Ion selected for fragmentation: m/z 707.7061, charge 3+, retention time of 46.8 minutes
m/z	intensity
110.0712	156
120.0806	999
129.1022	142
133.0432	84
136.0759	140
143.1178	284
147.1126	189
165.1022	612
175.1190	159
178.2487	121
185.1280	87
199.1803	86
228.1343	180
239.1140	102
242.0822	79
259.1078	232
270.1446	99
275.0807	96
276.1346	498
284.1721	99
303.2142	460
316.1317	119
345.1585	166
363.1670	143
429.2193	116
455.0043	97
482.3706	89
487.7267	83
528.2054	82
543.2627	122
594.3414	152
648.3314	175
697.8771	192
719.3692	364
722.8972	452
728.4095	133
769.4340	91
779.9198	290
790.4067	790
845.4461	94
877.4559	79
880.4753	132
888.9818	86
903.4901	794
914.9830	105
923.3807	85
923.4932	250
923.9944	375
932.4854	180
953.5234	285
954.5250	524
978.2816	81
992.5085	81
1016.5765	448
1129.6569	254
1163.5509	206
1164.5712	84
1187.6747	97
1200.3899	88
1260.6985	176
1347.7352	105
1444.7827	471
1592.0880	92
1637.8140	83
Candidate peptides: {"FQSSLNPSMLLLAAETDKR": "almost certain"}
Mods: none | Formula: C92H153N25O30S | Matched intensity: 59% | Backbone bonds with an ion: 14 of 18 | Precursor neutral mass: 2120.096 Da | Residues whose order the peaks leave open: F1-Q2, S4-L5, E15-D17
Peak assignments: y1 +R at 175.1190, y2 +K at 303.2142, y5 +ETD at 648.3314, y6 +A at 719.3692, y7 +A at 790.4067, y8 +L at 903.4901, y9 +L at 1016.5765, y10 +L at 1129.6569, y11 +M at 1260.6985, y12 +S at 1347.7352, y13 +P at 1444.7827, y13(2+) at 722.8972, y14(2+) +N at 779.9198, y17(2+) +SSL at 923.4932, b2 +FQ at 276.1346, b3 +S at 363.1670, y17-NH3(2+) at 914.9830, b2-NH3 at 259.1078, b3-H2O at 345.1585, int(LA) at 185.1280, int(LN) at 228.1343, int(PSM) at 316.1317, int(PSML) at 429.2193, immonium F at 120.0806, y17(2+) M+1 at 923.9944

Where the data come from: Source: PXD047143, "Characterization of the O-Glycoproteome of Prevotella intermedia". In terms of species, the sample is from Prevotella intermedia ATCC 25611 = DSM 20706. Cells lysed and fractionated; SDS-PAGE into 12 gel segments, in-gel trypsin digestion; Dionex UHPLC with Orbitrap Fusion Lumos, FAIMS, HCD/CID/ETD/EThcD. Sample details: strain: ATCC 25611. Proteins were subjected to digestion with trypsin. Recorded on Orbitrap Fusion Lumos.